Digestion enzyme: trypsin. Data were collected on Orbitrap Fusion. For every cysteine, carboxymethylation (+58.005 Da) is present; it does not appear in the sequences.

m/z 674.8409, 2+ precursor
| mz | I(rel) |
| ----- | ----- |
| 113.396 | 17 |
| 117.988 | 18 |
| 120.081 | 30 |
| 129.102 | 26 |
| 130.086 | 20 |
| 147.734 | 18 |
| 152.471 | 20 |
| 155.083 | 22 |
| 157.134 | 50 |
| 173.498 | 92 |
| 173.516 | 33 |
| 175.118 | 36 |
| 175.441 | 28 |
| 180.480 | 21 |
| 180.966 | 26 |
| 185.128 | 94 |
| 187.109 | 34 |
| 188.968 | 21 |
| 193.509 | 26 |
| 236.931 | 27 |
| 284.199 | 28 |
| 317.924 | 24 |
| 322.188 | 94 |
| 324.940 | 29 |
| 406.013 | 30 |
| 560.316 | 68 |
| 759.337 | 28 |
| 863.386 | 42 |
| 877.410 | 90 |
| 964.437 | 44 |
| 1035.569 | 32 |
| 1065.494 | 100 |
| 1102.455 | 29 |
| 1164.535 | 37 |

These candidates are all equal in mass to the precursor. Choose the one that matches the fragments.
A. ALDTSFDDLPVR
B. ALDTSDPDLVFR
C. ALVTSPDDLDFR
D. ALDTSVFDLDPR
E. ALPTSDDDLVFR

Option C, ALVTSPDDLDFR.

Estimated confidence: 0.99
Marked peaks:
imm F	120.081
a2	157.134
y1	175.118
b2	185.128
b3	284.199
y2	322.188
y7	877.410
y8	964.437
y9	1065.494
y10	1164.535